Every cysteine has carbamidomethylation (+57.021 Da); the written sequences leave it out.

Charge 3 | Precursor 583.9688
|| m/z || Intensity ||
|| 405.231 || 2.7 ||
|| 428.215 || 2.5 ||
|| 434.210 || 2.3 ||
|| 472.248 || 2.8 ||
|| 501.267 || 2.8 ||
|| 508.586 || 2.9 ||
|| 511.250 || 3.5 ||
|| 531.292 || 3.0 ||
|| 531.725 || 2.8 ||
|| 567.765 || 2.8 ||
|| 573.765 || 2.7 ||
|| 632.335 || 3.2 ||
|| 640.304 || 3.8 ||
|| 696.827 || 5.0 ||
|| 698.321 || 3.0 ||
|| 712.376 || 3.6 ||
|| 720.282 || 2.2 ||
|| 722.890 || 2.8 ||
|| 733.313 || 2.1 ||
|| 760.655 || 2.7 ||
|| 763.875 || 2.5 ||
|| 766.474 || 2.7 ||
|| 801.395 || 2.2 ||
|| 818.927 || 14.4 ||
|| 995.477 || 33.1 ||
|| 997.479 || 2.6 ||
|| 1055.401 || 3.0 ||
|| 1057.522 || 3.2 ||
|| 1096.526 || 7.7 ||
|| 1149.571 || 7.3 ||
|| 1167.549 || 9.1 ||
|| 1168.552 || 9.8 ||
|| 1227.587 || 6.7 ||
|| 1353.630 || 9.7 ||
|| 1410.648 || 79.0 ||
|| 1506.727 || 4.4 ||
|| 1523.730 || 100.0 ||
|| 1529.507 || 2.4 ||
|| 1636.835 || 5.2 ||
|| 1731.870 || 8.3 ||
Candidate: ILIGGAETPEGHEAVEK - 90%
PTMs: none; Formula: C76H124N20O27; Monoisotopic mass: 1748.8945 Da; Error: -5.7 ppm; Intensity explained: 71%; Cleavages seen: 6 of 16; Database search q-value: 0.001; Protein match: UDP-glucose 6-dehydrogenase (AM587_10016301, W2JY69); Location: 179-195; Observed mass: 1748.885 Da
Assigned peaks: 508.586 (y15+++) | 640.304 (y12-NH3++) | 696.827 (y14-H2O++) | 818.927 (y16++) | 995.477 (y9+) | 1096.526 (y10+) | 1353.630 (y13+) | 1410.648 (y14+) | 1506.727 (y15-NH3+) | 1523.730 (y15+) | 1636.835 (y16+)

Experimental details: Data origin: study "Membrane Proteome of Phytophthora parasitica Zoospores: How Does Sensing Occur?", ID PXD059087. In terms of species, the sample is from Phytophthora nicotianae. Sample details: material: zoospore cell body membrane fraction; time: zoospore stage; medium: V8 liquid medium, then 2% water agar for 7 days, zoospores released in water; extract: membrane-enriched (Mem-PER), SDS-PAGE gel band in-gel tryptic digest. Digest: trypsin. What were the spectra measured on? timsTOF Pro.